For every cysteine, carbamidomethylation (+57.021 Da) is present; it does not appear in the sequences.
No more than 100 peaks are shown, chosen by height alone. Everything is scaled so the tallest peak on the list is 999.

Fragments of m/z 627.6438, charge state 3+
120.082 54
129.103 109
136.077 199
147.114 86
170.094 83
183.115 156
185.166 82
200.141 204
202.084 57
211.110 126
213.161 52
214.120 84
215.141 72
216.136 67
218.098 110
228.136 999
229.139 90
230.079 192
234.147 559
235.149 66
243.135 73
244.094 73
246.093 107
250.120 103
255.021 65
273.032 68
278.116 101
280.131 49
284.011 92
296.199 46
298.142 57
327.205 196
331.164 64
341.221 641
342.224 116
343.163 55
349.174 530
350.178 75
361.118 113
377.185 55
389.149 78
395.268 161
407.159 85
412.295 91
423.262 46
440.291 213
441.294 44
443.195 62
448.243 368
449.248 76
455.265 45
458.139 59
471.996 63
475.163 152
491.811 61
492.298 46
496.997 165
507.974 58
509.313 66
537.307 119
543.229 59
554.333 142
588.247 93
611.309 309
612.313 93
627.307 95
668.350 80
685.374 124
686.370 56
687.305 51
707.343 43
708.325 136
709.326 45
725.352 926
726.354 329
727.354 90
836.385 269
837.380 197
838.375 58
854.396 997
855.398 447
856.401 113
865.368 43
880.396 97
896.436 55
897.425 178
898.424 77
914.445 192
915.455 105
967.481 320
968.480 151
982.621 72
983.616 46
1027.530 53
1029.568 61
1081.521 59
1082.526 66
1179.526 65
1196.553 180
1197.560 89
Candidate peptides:
- LNLVNMN[Deamidated]NIENYVDSK (prob. 90%)
- LNLVNMNN[Deamidated]IENYVDSK (prob. 10%)
The fragments leave the site open.
Mods: deamidation on N7
Molecular formula: C80H129N21O29S
Calculated monoisotopic mass: 1879.8986 Da
Precursor mass error: +5.8 ppm
Share of listed intensity explained: 84%
Cleavages seen: 14 of 15
Protein match: Fibroleukin (FGL2, Q14314)
Species: Homo sapiens
Precursor neutral mass: 1879.910 Da
Fragment matches, taking the likeliest candidate: y1-H2O (129.103); immonium Y (136.077); y1 (147.114); internal-LV-CO (185.166); a2 (200.141); internal-N[Deamidated]N-CO (202.084); b2-NH3 (211.110); internal-LV (213.161); internal-VN (214.120); internal-IE-CO (215.141); y2-H2O (216.136); internal-NM-CO (218.098); b2 (228.136); b2 iso1 (229.139); internal-N[Deamidated]N (230.079); y2 (234.147); y2 iso1 (235.149); internal-IE (243.135); internal-EN (244.094); internal-NM (246.093); internal-NY-CO (250.120); internal-NY (278.116); internal-NLV (327.205); y3-H2O (331.164); b3 (341.221); b3 iso1 (342.224); internal-N[Deamidated]NI (343.163); y3 (349.174); y3 iso1 (350.178); internal-NMN[Deamidated] (361.118); internal-NYV (377.185); internal-ENY-H2O (389.149); internal-ENY (407.159); a4 (412.295); b4-NH3 (423.262); b4 (440.291); b4 iso1 (441.294); y4 (448.243); y4 iso1 (449.248); internal-NMN[Deamidated]N (475.163); b5-NH3 (537.307); b5 (554.333); y5 (611.309); y5 iso1 (612.313); b6-NH3 (668.350); b6 (685.374); y6-H2O (707.343); y6-NH3 (708.325); y6-NH3 iso1 (709.326); y6 (725.352); y6 iso1 (726.354); y6 iso2 (727.354); y7-H2O (836.385); y7 (854.396); y7 iso1 (855.398); y7 iso2 (856.401); b8-H2O (896.436); b8-NH3 (897.425); b8-NH3 iso1 (898.424); b8 (914.445); b8 iso1 (915.455); y8 (967.481); y8 iso1 (968.480); b9 (1027.530); y9 (1081.521); y9 iso1 (1082.526); y10-NH3 (1179.526); y10 (1196.553); y10 iso1 (1197.560)

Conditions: Origin (species): Homo sapiens. Digest: trypsin. Fragmented by HCD.